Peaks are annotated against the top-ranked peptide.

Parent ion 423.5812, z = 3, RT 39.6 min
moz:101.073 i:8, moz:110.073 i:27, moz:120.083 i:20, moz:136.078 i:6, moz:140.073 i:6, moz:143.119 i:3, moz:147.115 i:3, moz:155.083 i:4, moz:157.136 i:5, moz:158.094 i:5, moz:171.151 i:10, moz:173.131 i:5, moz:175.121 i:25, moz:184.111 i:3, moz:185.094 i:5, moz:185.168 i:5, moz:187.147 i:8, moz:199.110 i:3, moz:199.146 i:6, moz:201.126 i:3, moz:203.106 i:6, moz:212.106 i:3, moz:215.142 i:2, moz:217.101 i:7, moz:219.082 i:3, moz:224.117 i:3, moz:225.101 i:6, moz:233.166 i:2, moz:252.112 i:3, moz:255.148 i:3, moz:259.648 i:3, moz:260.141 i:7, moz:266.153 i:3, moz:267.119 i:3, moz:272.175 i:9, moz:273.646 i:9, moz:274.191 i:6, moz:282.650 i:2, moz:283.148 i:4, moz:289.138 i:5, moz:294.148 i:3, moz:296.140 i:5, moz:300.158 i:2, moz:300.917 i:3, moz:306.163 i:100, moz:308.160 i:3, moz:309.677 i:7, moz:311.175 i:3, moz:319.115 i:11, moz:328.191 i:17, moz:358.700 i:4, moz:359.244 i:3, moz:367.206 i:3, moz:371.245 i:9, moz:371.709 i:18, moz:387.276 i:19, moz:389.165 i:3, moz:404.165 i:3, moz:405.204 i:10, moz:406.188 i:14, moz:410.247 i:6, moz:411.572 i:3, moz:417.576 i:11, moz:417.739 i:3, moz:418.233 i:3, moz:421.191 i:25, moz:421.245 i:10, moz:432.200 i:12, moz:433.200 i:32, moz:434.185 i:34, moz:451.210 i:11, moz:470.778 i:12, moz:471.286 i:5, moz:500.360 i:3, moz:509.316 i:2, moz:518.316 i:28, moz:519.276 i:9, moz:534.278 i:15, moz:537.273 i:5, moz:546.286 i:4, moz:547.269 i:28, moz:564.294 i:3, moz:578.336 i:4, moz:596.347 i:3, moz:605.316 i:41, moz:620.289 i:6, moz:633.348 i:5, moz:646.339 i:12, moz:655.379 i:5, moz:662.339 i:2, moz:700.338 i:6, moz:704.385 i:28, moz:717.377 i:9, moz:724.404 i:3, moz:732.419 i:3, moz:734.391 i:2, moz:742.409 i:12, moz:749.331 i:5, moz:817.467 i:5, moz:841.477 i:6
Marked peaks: y1 +R = 175.121, y2 +P = 272.175, y3 +V = 371.245, y4 +F = 518.316, y5 +H = 655.379, y5^2 = 328.191, y6 +S = 742.409, y6^2 = 371.709, y7 +V = 841.477, y7^2 = 421.245, y8^2 +V = 470.778, y1-NH3 = 158.094, y2-NH3 = 255.148, y6-H2O = 724.404, b2-H2O = 212.106, b3-H2O = 311.175, b4-H2O = 410.247, b5-H2O = 509.316, b6-H2O = 596.347, b7-NH3 = 734.391, b7-H2O^2 = 367.206, a1 = 101.073, precursor-H2O^3 = 417.576, imm. H = 110.073, imm. F = 120.083
Peptide candidates:
1. QTVVVSHFVPR (99%)
Chemical formula: C58H93N17O15
Monoisotopic mass: 1267.7037 Da
Error: +14.2 ppm
Share of listed intensity explained: 28%
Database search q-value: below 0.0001
Observed mass: 1267.722 Da

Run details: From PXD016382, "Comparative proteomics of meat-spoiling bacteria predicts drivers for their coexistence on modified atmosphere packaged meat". Sample conditions: material: bacterial cells; medium: meat simulation medium; time: exponential growth phase. Digestion protease: trypsin. Note that the data were acquired on Q Exactive HF-X with HCD fragmentation.